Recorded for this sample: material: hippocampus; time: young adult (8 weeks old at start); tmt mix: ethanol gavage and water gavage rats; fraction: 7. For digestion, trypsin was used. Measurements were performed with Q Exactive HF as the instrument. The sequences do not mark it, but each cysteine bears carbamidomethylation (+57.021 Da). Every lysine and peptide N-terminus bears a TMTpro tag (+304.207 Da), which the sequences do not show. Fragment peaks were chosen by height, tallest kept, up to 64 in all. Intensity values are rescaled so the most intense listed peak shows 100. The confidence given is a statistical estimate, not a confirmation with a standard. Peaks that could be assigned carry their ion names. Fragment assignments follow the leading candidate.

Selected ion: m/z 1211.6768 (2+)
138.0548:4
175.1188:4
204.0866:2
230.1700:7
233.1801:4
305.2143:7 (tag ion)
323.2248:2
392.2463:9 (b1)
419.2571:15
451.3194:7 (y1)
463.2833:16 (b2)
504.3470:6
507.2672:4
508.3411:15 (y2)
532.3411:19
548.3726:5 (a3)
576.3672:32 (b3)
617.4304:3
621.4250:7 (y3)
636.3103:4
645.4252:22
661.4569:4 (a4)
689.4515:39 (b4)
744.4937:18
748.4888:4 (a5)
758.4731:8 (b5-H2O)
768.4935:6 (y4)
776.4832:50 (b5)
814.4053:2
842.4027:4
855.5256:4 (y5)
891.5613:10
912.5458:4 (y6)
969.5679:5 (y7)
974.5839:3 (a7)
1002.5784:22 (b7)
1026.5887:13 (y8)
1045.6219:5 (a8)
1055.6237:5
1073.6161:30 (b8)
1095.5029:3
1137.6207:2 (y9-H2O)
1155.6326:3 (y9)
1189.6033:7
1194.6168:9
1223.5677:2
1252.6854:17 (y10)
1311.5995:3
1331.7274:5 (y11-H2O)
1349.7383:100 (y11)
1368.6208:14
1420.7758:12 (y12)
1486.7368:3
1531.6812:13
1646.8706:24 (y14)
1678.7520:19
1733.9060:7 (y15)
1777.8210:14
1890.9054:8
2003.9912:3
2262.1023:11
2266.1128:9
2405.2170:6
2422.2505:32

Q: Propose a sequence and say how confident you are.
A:
- SALLSPEAPPEGGGSFLGK, 0.99